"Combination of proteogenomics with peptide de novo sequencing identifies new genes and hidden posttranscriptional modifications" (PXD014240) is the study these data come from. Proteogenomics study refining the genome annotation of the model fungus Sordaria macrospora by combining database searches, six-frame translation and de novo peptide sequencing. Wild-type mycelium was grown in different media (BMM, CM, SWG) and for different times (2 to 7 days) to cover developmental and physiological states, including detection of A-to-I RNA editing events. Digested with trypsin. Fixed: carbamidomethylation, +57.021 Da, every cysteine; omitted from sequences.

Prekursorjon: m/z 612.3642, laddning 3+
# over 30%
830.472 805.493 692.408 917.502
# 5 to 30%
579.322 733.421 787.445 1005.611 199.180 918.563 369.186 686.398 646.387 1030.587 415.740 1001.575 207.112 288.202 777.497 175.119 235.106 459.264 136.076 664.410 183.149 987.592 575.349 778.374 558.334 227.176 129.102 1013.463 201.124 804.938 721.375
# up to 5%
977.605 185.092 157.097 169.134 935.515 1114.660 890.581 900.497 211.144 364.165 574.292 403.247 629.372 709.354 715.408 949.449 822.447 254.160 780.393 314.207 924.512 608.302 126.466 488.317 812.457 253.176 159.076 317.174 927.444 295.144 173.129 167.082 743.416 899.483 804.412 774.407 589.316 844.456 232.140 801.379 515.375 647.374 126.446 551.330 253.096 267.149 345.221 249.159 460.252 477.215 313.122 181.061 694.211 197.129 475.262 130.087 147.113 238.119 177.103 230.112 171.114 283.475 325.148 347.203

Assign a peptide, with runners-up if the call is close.
RPDPIILLSPSASSLLR (confidence 0.99)

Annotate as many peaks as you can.
internal SP-CO (157.097) | internal SA (159.076) | internal SP-H2O (167.082) | internal LS-CO (173.129) | y1 (175.119) | internal PI-CO (183.149) | internal SP (185.092) | internal II-CO (199.180) | internal LS (201.124) | internal PI (211.144) | internal II (227.176) | b2 (254.160) | y2 (288.202) | internal LLS (314.207) | b3 (369.186) | b7++ (403.247) | y8++ (415.740) | y4 (488.317) | a5 (551.330) | y5 (575.349) | b5 (579.322) | y6 (646.387) | a6 (664.410) | b6 (692.408) | y7-H2O (715.408) | y7 (733.421) | a7 (777.497) | b7 (805.493) | y8-H2O (812.457) | y8 (830.472) | a8 (890.581) | y9-H2O (899.483) | y9 (917.502) | b8 (918.563) | b9-H2O (987.592) | b9 (1005.611) | y10 (1030.587)